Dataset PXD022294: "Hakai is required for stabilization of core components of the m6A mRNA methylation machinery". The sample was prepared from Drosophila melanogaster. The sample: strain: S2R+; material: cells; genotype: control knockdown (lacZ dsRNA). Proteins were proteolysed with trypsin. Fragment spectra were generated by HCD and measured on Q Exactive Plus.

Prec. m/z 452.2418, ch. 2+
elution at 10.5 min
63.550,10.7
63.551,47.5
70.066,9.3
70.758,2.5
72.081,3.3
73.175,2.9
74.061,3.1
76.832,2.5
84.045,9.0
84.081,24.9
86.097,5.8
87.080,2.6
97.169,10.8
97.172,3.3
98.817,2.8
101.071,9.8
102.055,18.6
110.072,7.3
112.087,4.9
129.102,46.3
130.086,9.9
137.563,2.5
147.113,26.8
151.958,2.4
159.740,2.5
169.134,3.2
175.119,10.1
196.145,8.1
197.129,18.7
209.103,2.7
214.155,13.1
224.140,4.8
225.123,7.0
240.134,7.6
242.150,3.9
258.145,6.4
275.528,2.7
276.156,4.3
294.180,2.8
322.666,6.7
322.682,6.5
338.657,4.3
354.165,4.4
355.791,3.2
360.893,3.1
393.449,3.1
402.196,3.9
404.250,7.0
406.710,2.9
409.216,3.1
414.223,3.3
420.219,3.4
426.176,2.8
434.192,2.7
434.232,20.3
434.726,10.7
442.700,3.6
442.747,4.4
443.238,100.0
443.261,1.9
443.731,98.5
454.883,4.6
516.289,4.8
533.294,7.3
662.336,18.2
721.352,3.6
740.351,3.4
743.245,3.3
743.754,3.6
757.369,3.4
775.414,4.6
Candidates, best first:
1) QLEEKEK (secure, 99%)
Elemental formula: C38H66N10O15
Calculated monoisotopic mass: 902.4709 Da
Precursor error: -2.1 ppm
Matched intensity: 61%
Protein: Aluminum tubes, isoform G (alt, Q960Y8)
Protein positions: 352-358
Species: Drosophila melanogaster
Residues whose order the peaks leave open: none
Annotation: 84.045: immonium E-H2O, 84.081: immonium K-NH3, 86.097: immonium L/I, 101.071: a1, 102.055: immonium E, 129.102: y1-H2O, 130.086: y1-NH3, 147.113: y1, 214.155: a2, 224.140: b2-H2O, 225.123: b2-NH3, 242.150: b2, 258.145: y2-H2O, 276.156: y2, 322.666: y5-H2O²⁺, 354.165: b3-NH3, 404.250: y3, 443.238: precursor-H2O²⁺, 443.731: precursor-NH3²⁺, 533.294: y4, 662.336: y5, 740.351: b6-NH3, 757.369: b6, 775.414: y6